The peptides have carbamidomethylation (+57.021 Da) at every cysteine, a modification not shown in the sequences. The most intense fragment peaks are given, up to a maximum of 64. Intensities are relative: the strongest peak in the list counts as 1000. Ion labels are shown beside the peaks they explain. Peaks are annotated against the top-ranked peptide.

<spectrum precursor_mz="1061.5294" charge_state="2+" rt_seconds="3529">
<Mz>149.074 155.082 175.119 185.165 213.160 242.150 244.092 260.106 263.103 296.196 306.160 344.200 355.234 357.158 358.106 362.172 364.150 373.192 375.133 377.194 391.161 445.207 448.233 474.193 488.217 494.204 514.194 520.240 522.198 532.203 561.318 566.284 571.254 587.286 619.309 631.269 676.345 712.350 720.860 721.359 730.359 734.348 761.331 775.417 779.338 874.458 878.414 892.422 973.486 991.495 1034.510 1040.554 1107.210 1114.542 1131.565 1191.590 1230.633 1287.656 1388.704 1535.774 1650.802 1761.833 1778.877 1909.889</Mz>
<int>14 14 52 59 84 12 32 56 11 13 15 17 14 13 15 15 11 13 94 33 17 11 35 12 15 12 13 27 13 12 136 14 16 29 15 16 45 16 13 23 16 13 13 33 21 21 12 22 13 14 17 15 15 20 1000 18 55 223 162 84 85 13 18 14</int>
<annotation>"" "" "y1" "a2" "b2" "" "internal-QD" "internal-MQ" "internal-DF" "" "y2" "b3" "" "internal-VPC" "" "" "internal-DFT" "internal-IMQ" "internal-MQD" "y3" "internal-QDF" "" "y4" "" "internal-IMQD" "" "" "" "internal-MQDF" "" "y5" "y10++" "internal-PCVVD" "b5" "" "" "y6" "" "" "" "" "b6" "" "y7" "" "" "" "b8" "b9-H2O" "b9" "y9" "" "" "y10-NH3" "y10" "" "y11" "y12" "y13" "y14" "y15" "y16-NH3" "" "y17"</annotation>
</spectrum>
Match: VIMQDFTGVPCVVDLAAMR - 0.99
Elemental formula: C92H152N24O27S3
Monoisotopic mass: 2121.0421 Da
Matched intensity: 86%
Backbone bonds with an ion: 16 of 18
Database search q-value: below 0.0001
Protein: Aconitate hydratase A (acnA, Q0RP21)
Protein positions: 79-97

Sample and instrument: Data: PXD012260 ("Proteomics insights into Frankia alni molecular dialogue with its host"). The sample material stems from Frankia alni ACN14a. Peptides were generated by digestion with trypsin. The peptides were measured on Q Exactive.